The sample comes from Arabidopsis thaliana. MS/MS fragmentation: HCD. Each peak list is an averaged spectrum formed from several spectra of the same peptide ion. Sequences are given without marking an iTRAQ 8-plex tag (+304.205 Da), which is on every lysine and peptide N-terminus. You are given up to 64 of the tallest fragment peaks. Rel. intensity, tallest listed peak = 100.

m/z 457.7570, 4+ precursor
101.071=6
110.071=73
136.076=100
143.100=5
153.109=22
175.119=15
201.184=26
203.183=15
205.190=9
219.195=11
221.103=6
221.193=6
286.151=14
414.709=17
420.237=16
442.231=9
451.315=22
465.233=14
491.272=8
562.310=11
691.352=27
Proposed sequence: DAAEHTLTAYK [99%]
Molecular formula: C67[13C]14H130N20[15N]2O25
Calculated mass: 1826.9988 Da
Order taken from the database: L7-Y10
Annotation:
451.315,y1
420.237,b1
491.272,b2
562.310,b3
691.352,b4
414.709,b5(2+)
465.233,b6(2+)
110.071,immonium H
136.076,immonium Y